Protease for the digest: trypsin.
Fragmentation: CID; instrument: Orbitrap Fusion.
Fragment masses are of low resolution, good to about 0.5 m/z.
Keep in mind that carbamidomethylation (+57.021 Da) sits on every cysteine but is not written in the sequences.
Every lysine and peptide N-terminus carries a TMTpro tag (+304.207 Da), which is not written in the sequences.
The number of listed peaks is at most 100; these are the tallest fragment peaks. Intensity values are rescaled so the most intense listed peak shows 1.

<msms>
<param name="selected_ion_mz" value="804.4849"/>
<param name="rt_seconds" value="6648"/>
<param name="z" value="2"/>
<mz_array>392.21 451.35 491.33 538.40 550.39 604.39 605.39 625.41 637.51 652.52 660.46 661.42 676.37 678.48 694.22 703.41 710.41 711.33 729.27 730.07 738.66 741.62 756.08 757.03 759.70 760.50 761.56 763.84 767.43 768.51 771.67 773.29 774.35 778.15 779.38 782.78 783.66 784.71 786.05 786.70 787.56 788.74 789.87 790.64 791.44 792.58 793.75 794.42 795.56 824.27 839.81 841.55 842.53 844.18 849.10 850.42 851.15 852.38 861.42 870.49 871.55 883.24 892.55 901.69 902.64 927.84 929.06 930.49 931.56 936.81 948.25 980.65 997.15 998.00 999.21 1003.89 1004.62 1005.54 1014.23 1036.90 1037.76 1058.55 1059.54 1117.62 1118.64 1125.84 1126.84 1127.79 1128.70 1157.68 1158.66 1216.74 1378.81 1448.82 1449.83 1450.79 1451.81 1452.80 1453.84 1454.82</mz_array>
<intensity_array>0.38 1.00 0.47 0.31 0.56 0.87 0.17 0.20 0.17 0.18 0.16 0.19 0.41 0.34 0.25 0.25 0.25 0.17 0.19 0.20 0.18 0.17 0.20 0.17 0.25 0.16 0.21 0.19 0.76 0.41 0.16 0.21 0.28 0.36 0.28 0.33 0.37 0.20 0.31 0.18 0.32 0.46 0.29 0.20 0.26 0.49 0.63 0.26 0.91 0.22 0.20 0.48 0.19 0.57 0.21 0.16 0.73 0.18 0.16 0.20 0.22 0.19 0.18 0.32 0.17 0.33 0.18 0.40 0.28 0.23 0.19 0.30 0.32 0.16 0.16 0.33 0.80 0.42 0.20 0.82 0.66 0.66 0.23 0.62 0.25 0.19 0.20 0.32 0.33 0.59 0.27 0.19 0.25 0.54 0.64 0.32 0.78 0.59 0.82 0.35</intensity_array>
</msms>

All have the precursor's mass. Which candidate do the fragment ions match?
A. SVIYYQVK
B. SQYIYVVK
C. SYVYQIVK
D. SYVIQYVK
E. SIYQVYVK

The peptide is SVIYYQVK (A).

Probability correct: 0.99
Peak identities:
m/z 392.21: b1
m/z 451.35: y1
m/z 491.33: b2
m/z 550.39: y2
m/z 604.39: b3
m/z 605.39: b3 isotope
m/z 660.46: y3-H2O
m/z 661.42: y3-NH3
m/z 678.48: y3
m/z 767.43: b4
m/z 768.51: b4 isotope
m/z 795.56: prec-H2O²⁺
m/z 841.55: y4
m/z 842.53: y4 isotope
m/z 930.49: b5
m/z 931.56: b5 isotope
m/z 1004.62: y5
m/z 1005.54: y5 isotope
m/z 1058.55: b6
m/z 1059.54: b6 isotope
m/z 1117.62: y6
m/z 1118.64: y6 isotope
m/z 1157.68: b7
m/z 1158.66: b7 isotope
m/z 1216.74: y7